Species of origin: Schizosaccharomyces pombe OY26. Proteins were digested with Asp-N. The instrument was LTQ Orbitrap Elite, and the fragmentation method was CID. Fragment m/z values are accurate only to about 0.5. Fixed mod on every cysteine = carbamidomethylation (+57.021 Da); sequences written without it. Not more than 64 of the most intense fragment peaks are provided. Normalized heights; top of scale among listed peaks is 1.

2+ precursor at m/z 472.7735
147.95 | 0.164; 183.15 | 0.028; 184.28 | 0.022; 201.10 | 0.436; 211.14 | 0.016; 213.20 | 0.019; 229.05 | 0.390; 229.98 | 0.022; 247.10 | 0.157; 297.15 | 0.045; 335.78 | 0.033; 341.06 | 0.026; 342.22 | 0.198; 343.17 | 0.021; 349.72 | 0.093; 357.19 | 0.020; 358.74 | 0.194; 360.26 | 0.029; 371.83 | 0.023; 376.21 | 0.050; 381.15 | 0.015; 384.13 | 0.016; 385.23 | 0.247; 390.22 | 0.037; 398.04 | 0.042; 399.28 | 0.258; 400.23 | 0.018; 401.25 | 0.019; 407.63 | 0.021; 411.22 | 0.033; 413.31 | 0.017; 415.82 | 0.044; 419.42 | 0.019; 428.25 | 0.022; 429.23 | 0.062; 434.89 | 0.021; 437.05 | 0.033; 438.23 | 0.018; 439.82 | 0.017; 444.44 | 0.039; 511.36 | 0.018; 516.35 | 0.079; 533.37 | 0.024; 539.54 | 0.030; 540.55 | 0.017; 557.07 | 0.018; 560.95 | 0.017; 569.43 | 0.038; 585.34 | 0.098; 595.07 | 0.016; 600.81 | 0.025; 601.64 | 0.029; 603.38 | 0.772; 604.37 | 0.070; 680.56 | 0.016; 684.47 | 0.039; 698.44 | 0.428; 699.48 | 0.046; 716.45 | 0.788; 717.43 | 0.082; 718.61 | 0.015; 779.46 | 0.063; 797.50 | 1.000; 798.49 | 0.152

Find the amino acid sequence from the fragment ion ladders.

The precursor ion (m/z 472.7735, charge 2+) has a neutral mass of 943.532 Da.

With water plus a proton (19.018) as the starting point, the y ladder from the C-terminus reads:
y1 147.95: +128.93 = E
y2 247.10: +99.15 = V
y3 360.26: +113.16 = L/I
y4 516.35: +156.09 = R
y5 603.38: +87.03 = S
y6 716.45: +113.07 = L/I
Beyond the last y ion, up to the whole peptide (MH+): 228.09 = tentatively D + L/I, or E + V, or M + P, or N + N, order unknown

b series | from N-terminus | start H+ (1.007):
b2 229.05: +228.04 = tentatively D + L/I, or E + V, or M + P, or N + N, order unknown
b3 342.22: +113.17 = L/I
b4 429.23: +87.01 = S
b5 585.34: +156.11 = R
b6 698.44: +113.10 = L/I
b7 797.50: +99.06 = V
Remaining mass between the last b ion and MH+ - H2O: 129.03 = E

From these steps alone: [228.04 Da]LSRLVE. I and L are not distinguished.

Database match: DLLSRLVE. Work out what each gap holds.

228.04 Da is DL, whose residues add up to 228.111.
Peptide mass: 943.534 Da (calculated).

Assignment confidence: 99%
Interpreted peaks:
ion	m/z
y1	147.95
a2	201.10
b2	229.05
y2	247.10
b3	342.22
b6++ or y6-H2O++	349.72
y6++	358.74
y3	360.26
b7++	399.28
b4-H2O	411.22
b4	429.23
y4	516.35
b5	585.34
y5	603.38
y5 M+1	604.37
b6	698.44
y6	716.45
y6 M+1	717.43
b7-H2O	779.46
b7	797.50
b7 M+1	798.49